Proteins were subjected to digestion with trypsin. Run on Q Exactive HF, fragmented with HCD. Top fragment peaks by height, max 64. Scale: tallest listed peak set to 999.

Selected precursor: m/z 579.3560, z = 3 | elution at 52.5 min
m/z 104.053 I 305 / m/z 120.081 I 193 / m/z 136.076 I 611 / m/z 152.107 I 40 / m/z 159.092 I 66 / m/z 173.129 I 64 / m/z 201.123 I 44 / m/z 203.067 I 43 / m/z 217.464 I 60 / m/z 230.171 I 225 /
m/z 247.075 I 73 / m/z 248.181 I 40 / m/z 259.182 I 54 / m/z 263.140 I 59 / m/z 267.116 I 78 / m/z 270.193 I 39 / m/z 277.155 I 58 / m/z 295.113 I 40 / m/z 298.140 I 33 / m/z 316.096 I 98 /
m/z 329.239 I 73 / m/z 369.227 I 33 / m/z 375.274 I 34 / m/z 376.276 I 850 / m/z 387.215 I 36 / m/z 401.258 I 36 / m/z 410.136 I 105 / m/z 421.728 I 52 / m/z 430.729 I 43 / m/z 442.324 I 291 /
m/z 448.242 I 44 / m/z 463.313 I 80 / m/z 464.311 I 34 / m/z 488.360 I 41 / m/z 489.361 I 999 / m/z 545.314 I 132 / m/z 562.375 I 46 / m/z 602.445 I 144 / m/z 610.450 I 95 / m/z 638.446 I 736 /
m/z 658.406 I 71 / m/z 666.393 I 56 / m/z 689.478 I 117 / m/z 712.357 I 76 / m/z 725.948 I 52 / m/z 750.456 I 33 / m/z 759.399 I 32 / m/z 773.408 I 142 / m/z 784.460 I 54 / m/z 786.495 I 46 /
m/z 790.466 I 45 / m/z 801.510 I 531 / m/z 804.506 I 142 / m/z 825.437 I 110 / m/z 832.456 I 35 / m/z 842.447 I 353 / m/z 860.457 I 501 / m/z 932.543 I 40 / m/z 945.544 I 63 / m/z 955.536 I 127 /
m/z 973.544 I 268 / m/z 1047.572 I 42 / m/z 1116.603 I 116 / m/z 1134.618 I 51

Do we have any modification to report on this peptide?
Yes, this peptide has a TMT 6/10/11-plex tag on the N-terminus, deamidation on N7 and a TMT 6/10/11-plex tag on K11.

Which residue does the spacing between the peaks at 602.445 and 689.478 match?
Taking the difference yields 87.033, in agreement with serine (S), residue mass 87.032.

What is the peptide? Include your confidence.
[+229.1629]-VLPVYMN[+0.9840]SLLK[+229.1629] (confident)

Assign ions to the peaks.
imm M: 104.053
imm Y: 136.076
int(SL-CO): 173.129
int(SL): 201.123
int(N[+0.9840]S): 203.067
tag ion: 230.171
int(MN[+0.9840]): 247.075
int(VY): 263.140
int(YM-CO): 267.116
int(YM): 295.113
b1: 329.239
y1: 376.276
int(YMN[+0.9840]): 410.136
b2: 442.324
y2: 489.361
y3: 602.445
a4: 610.450
b4: 638.446
y4: 689.478
y5-H2O: 786.495
b5: 801.510
y5: 804.506
b6: 932.543
b7: 1047.572
b8-H2O: 1116.603
b8: 1134.618